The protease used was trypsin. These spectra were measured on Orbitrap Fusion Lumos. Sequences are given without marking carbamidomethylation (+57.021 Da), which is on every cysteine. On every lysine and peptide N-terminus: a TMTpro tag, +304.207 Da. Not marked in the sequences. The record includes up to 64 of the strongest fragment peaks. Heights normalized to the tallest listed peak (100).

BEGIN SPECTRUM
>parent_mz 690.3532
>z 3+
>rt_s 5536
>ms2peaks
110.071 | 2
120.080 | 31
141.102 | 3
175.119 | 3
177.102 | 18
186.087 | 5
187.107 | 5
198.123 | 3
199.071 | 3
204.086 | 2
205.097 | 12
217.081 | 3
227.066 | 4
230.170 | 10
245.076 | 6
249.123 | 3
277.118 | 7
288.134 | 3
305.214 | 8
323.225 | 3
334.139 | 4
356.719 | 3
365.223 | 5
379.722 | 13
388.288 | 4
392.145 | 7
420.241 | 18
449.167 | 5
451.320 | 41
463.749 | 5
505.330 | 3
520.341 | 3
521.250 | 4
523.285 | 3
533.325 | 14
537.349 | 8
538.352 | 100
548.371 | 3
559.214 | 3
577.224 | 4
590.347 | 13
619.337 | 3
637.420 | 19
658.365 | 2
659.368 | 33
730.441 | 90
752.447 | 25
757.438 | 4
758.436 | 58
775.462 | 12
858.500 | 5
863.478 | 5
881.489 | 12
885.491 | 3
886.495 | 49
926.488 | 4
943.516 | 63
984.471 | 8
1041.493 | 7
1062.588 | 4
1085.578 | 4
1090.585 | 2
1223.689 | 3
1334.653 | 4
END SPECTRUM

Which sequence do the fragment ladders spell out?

The neutral mass of the precursor (m/z 690.3532, 3+) is 2068.038 Da.

In the y series, reading runs from the C-terminus and begins at water plus a proton (19.018):
y1 451.320: +432.302 = K(+304.21)
y2 538.352: +87.032 = S
y3 637.420: +99.068 = V
y4 752.447: +115.027 = D
y5 881.489: +129.042 = E
y7 1085.578: +204.089 = a gap that fits F + G (order open)
Subtract the last y ion from the whole peptide (MH+): 983.47 = an unresolved gap

For the b series, read from the N-terminus and start from a proton (1.007):
b1 420.241: +419.234 = D with the terminal +304.21
b2 533.325: +113.084 = L/I
b3 590.347: +57.022 = G
b 984.471: +394.124 = an unresolved gap
b 1041.493: +57.022 = G

Joining the ladders at b 1041.493 and y 881.489: 147.07 = F

Putting the steps together: DLG(394.124 Da)GFEDVSK. This is not a full sequence. Any L could be I.

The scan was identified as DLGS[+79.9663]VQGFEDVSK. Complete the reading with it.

S[+79.9663]VQ weighs 394.125, for the gap of 394.124.
Calculated mass 2068.037 Da; observed 2068.038 Da.

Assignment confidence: very high
Explained peaks: 538.35 (y2); 943.52 (b7-H3PO4); 758.44 (b5-H3PO4); 886.50 (b6-H3PO4); 451.32 (y1); 659.37 (b4-H3PO4); 120.08 (immonium F); 752.45 (y4); 637.42 (y3); 177.10 (internal-GF-CO); 420.24 (b1); 533.33 (b2); 590.35 (b3); 881.49 (y5); 205.10 (internal-GF); 984.47 (b6); 305.21 (whole tag); 1041.49 (b7); 392.15 (internal-FED); 277.12 (internal-FE); 245.08 (internal-ED); 449.17 (internal-GFED); 187.11 (internal-VS); 186.09 (internal-QG); 863.48 (y5-H2O); 1334.65 (b10-H3PO4); 227.07 (internal-ED-H2O); 1085.58 (y7); 334.14 (internal-GFE); 217.08 (internal-ED-CO); 249.12 (internal-FE-CO); 505.33 (a2); 520.34 (y2-H2O); 1090.59 (b8-H3PO4)